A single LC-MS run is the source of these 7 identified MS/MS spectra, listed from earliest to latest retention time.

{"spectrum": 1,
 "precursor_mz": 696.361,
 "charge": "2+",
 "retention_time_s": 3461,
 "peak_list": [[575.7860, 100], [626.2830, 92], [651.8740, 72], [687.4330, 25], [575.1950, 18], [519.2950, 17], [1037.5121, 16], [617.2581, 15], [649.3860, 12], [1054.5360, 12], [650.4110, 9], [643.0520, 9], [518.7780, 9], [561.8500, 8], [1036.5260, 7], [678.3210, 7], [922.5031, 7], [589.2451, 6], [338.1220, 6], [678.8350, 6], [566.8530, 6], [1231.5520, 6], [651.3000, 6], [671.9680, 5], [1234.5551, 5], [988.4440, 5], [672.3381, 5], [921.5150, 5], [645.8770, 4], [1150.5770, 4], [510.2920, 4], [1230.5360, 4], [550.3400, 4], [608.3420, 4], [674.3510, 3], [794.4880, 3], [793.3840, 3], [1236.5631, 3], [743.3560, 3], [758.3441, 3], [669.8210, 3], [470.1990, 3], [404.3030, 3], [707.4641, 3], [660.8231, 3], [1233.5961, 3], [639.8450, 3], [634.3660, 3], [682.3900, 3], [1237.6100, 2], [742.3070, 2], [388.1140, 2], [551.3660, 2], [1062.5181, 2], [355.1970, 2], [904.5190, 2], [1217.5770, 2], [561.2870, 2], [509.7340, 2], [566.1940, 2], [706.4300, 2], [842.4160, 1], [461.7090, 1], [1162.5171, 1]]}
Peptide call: (+304.21)-VTEGSFEYR (0.90)
Intensity explained: 5%; Protein: Putative secreted peptidase (KY5_2507c, A0A291Q7P9); Species: Streptomyces formicae
Explained peaks:
- 634.3660: b3
- 758.3441: y6
- 988.4440: y8
- 1036.5260: b7-H2O
- 1054.5360: b7
- 1217.5770: b8

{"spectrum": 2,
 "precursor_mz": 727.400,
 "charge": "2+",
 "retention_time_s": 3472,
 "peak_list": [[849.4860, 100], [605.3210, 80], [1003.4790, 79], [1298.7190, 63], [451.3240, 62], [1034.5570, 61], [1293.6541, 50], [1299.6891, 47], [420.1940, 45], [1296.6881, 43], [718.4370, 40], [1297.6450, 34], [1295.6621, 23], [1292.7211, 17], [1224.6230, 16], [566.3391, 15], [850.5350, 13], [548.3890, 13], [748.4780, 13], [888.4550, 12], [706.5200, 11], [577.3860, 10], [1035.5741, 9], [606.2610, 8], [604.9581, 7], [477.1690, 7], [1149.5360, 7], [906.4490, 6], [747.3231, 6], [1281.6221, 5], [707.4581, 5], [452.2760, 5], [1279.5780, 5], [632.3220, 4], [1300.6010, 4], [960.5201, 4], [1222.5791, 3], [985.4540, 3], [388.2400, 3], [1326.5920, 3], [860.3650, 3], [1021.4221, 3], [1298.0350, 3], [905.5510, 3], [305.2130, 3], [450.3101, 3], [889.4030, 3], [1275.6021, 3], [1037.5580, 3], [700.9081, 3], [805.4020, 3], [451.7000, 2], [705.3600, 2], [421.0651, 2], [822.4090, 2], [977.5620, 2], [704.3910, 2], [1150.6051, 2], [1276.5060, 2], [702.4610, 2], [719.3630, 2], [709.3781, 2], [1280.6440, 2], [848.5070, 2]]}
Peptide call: (+304.21)-DGQPWDK(+304.21) (0.99)
Intensity explained: 43%; Protein: GH64 domain-containing protein (KY5_7068c, A0A291QKP8); Species: Streptomyces formicae
Explained peaks:
- 305.2130: intact tag
- 451.3240: y1
- 566.3391: y2
- 605.3210: b3
- 849.4860: y4
- 888.4550: b5
- 960.5201: y5-NH3
- 977.5620: y5
- 985.4540: b6-H2O
- 1003.4790: b6
- 1034.5570: y6
- 1035.5741: y6 13C

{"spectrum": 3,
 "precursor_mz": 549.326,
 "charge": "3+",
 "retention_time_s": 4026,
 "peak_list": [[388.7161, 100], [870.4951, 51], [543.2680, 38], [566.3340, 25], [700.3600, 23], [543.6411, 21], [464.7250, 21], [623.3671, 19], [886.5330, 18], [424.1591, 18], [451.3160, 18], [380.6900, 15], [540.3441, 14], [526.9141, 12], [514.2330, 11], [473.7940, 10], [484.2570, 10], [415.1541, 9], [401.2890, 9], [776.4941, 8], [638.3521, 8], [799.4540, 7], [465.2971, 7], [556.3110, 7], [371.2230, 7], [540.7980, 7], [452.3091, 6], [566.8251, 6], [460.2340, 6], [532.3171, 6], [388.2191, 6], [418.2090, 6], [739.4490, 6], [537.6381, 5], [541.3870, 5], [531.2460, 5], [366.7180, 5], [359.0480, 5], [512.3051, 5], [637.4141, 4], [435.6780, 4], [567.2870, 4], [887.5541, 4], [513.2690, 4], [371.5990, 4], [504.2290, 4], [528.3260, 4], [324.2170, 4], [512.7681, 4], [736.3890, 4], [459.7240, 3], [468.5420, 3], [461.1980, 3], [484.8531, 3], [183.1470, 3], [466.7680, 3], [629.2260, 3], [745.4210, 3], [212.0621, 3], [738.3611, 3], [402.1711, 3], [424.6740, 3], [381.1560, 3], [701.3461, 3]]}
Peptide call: (+304.21)-IEPPEPIDK(+304.21) (0.90)
Intensity explained: 19%; Protein: Glutamine synthetase (KY5_2186, A0A291Q6Z0); Species: Streptomyces formicae
Explained peaks:
- 451.3160: y1
- 543.6411: p-NH3^3
- 566.3340: y2
- 776.4941: y4
- 870.4951: b5

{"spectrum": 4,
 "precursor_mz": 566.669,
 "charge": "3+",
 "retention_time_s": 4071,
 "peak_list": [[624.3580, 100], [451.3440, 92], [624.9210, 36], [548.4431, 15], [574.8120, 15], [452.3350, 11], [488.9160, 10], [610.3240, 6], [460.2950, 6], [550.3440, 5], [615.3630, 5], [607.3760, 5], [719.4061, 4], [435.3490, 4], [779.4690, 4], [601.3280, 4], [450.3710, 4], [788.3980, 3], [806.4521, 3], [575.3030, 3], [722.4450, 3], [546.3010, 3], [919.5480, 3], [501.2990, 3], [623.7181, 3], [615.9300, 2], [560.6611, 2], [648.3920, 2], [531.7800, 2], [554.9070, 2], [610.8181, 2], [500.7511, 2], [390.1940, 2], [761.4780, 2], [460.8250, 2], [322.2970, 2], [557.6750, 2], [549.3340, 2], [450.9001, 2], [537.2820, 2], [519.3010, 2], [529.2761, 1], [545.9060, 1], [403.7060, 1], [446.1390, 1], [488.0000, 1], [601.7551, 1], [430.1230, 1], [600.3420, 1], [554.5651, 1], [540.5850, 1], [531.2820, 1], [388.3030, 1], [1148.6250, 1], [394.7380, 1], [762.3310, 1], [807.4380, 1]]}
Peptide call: (+304.21)-TIEASLGDGVK(+304.21) (0.90)
Intensity explained: 5%; Protein: N-acetylneuraminate synthase (KY5_4998, A0A291QES1); Species: Streptomyces formicae
Explained peaks:
- 560.6611: p-H2O^3
- 648.3920: b3
- 722.4450: y4
- 779.4690: y5
- 806.4521: b5
- 919.5480: b6
- 1148.6250: b9

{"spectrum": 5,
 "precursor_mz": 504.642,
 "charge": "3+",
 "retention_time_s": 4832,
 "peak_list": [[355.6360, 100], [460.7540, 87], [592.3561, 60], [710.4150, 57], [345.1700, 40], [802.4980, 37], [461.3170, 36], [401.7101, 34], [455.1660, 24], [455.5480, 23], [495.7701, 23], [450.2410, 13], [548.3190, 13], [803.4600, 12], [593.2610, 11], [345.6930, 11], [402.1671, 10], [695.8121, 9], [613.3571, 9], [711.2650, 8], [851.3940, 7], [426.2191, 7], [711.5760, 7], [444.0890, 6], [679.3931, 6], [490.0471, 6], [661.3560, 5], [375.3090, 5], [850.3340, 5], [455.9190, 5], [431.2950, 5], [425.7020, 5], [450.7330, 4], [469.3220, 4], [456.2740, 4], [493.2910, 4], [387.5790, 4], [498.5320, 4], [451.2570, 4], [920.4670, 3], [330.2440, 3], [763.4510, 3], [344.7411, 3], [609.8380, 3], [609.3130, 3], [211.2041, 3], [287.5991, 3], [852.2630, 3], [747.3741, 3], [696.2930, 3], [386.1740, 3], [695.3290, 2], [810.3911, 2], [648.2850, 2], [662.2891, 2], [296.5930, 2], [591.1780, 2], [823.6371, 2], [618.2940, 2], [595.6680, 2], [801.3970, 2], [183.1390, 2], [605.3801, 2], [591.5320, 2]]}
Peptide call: (+304.21)-TSVPLPPVLER (0.90)
Intensity explained: 21%; Protein: Transcriptional regulatory protein CutR (KY5_5991, A0A291QH18); Species: Streptomyces formicae
Explained peaks:
- 493.2910: b2
- 592.3561: b3
- 613.3571: y5
- 710.4150: y6
- 802.4980: b5

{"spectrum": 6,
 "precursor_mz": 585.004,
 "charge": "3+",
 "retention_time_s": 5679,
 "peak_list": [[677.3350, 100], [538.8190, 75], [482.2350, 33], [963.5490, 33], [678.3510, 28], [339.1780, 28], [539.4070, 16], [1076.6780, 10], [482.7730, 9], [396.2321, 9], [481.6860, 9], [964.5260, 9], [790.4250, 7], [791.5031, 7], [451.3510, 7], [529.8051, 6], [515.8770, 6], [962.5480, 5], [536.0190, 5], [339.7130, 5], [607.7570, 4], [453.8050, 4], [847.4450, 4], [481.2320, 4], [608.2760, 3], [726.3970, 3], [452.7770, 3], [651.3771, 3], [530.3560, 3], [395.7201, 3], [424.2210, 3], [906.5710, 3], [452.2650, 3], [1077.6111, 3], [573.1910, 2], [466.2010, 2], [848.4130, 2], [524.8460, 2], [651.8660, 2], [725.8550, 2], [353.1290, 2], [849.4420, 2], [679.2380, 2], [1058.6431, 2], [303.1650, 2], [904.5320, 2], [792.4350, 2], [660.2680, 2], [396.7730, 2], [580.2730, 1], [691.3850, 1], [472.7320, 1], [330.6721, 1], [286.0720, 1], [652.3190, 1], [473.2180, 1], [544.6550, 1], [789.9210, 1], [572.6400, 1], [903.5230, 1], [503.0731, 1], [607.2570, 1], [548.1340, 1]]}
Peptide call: (+304.21)-ILFLDGLPNYQR (0.90)
Intensity explained: 39%; Protein: Bacterioferritin (KY5_2097, A0A291Q6J8); Species: Streptomyces formicae
Explained peaks:
- 339.1780: y5^2
- 395.7201: y6^2
- 424.2210: y7^2
- 472.7320: y8-H2O^2
- 473.2180: y8-NH3^2
- 580.2730: y4
- 677.3350: y5
- 790.4250: y6
- 847.4450: y7
- 906.5710: b5
- 963.5490: b6
- 1058.6431: b7-H2O
- 1076.6780: b7

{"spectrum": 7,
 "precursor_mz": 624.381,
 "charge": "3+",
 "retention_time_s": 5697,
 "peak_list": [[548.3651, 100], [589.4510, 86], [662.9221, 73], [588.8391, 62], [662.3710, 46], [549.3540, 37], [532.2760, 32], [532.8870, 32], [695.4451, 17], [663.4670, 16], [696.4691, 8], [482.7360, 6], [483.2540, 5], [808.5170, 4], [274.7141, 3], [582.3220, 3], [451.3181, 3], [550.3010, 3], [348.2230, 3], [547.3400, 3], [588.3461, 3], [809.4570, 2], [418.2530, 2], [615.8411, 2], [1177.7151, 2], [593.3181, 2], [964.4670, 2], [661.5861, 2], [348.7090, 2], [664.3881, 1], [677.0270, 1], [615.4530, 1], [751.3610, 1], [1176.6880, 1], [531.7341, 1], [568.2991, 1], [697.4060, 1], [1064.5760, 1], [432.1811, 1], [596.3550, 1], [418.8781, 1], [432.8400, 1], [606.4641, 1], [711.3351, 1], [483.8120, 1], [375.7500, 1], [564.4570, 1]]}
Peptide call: (+304.21)-FALQAEVLFPK(+304.21) (0.90)
Intensity explained: 22%; Protein: OmpA-like domain-containing protein (KY5_5146, A0A291QFB2); Species: Streptomyces formicae
Explained peaks:
- 348.2230: y3^2
- 451.3181: y1
- 548.3651: y2
- 695.4451: y3
- 808.5170: y4
- 1176.6880: b8

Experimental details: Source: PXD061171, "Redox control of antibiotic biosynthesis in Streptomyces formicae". The sample under study is from Streptomyces formicae. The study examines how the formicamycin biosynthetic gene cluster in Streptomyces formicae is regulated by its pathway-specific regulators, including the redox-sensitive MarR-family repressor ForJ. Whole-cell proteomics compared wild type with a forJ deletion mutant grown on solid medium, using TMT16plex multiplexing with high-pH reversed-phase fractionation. Conditions of this sample: material: whole-cell biomass; medium: SFM agar; time: 5 days growth. Enzymatic digestion was performed using trypsin. Measured on Orbitrap Eclipse (CID).